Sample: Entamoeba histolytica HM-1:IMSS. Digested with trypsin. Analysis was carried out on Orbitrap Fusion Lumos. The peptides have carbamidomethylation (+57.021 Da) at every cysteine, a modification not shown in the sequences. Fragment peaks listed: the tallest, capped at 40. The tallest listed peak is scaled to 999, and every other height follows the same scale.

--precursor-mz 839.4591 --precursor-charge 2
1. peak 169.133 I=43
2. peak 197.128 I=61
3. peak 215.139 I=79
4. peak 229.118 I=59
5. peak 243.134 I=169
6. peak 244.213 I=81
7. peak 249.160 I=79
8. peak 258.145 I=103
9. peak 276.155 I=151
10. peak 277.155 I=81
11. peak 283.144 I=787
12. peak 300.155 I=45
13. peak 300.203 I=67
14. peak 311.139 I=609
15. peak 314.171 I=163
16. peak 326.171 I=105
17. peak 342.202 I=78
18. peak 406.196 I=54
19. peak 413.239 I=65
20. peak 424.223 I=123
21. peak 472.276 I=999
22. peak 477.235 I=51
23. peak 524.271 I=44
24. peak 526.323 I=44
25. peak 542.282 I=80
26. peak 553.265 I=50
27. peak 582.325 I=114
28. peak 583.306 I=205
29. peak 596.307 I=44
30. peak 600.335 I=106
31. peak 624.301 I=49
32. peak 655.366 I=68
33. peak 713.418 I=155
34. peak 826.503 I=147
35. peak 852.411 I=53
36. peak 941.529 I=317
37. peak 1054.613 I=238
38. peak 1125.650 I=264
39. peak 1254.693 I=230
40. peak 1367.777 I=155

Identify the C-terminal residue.
Lysine [K].

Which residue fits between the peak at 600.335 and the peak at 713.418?
Gap: 113.083 | Match: leucine or isoleucine (L/I) | Residue mass: 113.084

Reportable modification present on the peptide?
The answer is no.

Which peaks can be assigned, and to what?
472.276 is y4 | 283.144 is a2 | 311.139 is b2 | 941.529 is y8 | 1125.650 is y10 | 1054.613 is y9 | 1254.693 is y11 | 583.306 is y5-NH3 | 243.134 is LE internal | 314.171 is LEA internal | 1367.777 is y12 | 713.418 is y6 | 276.155 is y2 | 826.503 is y7 | 424.223 is b3 | 582.325 is y5-H2O | 600.335 is y5 | 326.171 is PVE internal | 258.145 is y2-H2O | 277.155 is YL internal | 249.160 is YL-CO internal | 215.139 is LE-CO internal | 342.202 is LDL internal | 413.239 is ALDL internal | 197.128 is PV internal | 229.118 is LD internal | 406.196 is YLE internal | 852.411 is b7 | 477.235 is YLEA internal | 553.265 is b4 | 624.301 is b5 | 300.155 is ALD internal | 596.307 is a5 | 169.133 is PV-CO internal

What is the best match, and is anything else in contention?
1. FYLEALDLLQPVEK (0.99)

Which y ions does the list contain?
y2, y4, y5, y6, y7, y8, y9, y10, y11 and y12.

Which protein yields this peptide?
Phosphotransferase (EHI_098560, A0A8U0WP47), residues 407 to 420.

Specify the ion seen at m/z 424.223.
The peak at m/z 424.223 belongs to b3, i.e. the first 3 residues (FYL), charge 1+.

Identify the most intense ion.
The peak at m/z 472.276 is y4: the last 4 residues (PVEK), charge 1+.